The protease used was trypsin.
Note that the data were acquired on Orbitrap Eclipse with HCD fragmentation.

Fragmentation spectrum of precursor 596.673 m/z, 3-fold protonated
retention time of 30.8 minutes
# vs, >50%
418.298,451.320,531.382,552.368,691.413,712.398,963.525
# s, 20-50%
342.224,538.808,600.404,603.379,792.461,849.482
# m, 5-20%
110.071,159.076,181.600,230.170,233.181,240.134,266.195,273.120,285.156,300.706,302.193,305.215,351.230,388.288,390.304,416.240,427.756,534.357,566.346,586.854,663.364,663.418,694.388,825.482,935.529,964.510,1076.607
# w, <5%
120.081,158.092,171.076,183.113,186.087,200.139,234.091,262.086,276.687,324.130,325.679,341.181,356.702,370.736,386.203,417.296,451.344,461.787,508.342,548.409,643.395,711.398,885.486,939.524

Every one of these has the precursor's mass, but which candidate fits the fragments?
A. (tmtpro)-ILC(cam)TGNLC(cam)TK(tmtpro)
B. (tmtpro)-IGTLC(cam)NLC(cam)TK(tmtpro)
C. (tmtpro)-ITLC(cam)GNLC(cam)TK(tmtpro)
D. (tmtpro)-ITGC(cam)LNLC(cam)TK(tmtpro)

A fits best.

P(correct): 0.99
Matched peaks: 451.320 y1; 552.368 y2; 276.687 y2²⁺; 712.398 y3; 356.702 y3²⁺; 825.482 y4; 939.524 y5; 418.298 b1; 531.382 b2; 691.413 b3; 792.461 b4; 849.482 b5; 963.525 b6; 1076.607 b7; 534.357 y2-H2O; 694.388 y3-H2O; 390.304 a1; 663.418 a3; 935.529 a6; 159.076 int(TG); 234.091 int(C(cam)T-CO); 262.086 int(C(cam)T); 273.120 int(TGN); 285.156 int(GNL); 386.203 int(TGNL); 305.215 cleaved tag